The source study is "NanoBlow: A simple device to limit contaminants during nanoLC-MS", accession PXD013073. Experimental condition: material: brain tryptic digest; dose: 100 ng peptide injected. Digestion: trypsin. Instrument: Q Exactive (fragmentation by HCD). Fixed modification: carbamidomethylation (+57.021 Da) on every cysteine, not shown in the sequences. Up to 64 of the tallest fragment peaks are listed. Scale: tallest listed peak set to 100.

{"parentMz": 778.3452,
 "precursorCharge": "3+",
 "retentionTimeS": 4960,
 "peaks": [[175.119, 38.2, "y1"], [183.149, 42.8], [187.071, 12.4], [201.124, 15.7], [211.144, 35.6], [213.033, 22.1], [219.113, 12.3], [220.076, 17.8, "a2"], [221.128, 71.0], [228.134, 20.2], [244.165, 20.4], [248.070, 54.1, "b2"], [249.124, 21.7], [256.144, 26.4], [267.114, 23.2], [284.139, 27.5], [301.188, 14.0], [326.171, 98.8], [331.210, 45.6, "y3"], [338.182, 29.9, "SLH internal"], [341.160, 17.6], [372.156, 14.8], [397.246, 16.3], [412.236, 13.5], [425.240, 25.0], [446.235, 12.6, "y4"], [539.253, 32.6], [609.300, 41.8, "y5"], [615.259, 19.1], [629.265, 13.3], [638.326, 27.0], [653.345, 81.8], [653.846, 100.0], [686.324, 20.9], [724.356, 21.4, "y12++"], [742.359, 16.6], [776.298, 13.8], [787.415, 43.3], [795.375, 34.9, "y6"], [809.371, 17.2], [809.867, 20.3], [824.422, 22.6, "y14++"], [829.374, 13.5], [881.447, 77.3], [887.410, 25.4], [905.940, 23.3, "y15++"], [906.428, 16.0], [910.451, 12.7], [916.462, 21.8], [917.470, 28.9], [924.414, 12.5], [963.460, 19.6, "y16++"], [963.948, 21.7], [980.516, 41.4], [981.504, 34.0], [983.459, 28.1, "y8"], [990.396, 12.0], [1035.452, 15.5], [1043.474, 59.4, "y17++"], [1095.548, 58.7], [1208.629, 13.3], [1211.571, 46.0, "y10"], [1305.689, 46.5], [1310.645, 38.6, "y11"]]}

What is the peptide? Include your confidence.
SCCDYSLHVDITSWYDGVR
Confidence in the match: very high, 99%

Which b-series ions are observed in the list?
b2.

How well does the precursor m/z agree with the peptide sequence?
The theoretical value, m/z 778.3369, yields a relative error of +10.7 ppm.

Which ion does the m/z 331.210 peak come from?
The peak at m/z 331.210 comes from y3, that is, the last 3 residues (GVR), charge 1+.

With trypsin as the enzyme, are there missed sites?
Zero missed sites.